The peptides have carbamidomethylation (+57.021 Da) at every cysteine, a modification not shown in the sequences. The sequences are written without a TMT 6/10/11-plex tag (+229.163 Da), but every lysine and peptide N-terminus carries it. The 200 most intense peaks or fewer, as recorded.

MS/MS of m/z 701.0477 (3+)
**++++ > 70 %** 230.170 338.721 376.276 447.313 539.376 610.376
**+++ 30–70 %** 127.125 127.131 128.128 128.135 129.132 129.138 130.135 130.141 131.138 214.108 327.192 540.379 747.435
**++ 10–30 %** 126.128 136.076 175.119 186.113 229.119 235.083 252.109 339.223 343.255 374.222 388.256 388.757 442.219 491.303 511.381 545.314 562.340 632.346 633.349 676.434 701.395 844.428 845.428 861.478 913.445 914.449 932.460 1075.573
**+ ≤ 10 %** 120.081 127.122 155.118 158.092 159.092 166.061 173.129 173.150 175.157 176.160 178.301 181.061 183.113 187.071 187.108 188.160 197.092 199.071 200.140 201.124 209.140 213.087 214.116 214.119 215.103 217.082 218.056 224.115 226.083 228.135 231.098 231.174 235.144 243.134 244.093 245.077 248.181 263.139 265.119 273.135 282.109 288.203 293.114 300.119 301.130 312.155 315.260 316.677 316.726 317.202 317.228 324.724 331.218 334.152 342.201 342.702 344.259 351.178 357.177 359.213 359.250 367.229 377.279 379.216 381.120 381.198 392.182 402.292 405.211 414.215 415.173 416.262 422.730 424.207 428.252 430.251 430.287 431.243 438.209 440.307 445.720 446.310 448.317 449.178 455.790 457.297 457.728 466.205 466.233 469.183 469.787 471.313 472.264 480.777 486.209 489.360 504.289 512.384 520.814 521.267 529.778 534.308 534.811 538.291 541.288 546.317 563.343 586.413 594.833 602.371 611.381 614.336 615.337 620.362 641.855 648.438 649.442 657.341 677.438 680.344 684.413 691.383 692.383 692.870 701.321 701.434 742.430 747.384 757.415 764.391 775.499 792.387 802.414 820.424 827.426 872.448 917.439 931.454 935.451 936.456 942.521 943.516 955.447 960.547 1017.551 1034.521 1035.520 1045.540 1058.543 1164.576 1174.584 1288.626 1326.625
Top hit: LPVHVYEVDEEADK (secure, 99%)
Modifications: only the fixed ones
Formula: C89[13C]8H151N19[15N]2O30
Mass error: +3.2 ppm
Protein's organism: Mus musculus
Precursor neutral mass: 2100.121 Da
Fragment matches: 376.276 [y1 +K]; 491.303 [y2 +D]; 562.340 [y3 +A]; 691.383 [y4 +E]; 820.424 [y5 +E]; 935.451 [y6 +D]; 1034.521 [y7 +V]; 1326.625 [y9 +YE]; 343.255 [b1 +L]; 440.307 [b2 +P]; 539.376 [b3 +V]; 676.434 [b4 +H]; 338.721 [b4++]; 775.499 [b5 +V]; 388.256 [b5++]; 469.787 [b6++ +Y]; 534.308 [b7++ +E]; 359.250 [y1-NH3]; 545.314 [y3-NH3]; 802.414 [y5-H2O]; 917.439 [y6-H2O]; 632.346 [b9-H2O++]; 315.260 [a1]; 511.381 [a3]; 648.438 [a4]; 392.182 [VYE internal]; 136.076 [immonium Y]; 230.170 [cleaved tag]; 126.128 [tag reporter]; 127.122 [tag reporter]; 127.125 [tag reporter]; 127.131 [tag reporter]; 128.128 [tag reporter]; 128.135 [tag reporter]; 129.132 [tag reporter]; 129.138 [tag reporter]; 130.135 [tag reporter]; 130.141 [tag reporter]; 131.138 [tag reporter]; 231.174 [cleaved tag isotope]; 339.223 [b4++ isotope]; 344.259 [b1 isotope]; 377.279 [y1 isotope]; 388.757 [b5++ isotope]; 512.384 [a3 isotope]; 534.811 [b7++ isotope]; 540.379 [b3 isotope]; 546.317 [y3-NH3 isotope]; 563.343 [y3 isotope]; 649.442 [a4 isotope]; 677.438 [b4 isotope]; 692.383 [y4 isotope]; 936.456 [y6 isotope]; 1035.520 [y7 isotope]

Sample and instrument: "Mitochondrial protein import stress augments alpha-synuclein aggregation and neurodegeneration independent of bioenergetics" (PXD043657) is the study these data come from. Species: Mus musculus. Recorded for this sample: material: spinal cord, Triton X-100 insoluble fraction; extract: 0.5% Triton X-100 insoluble fraction. The proteins were cleaved with trypsin. The peptides were measured on Orbitrap Fusion Lumos.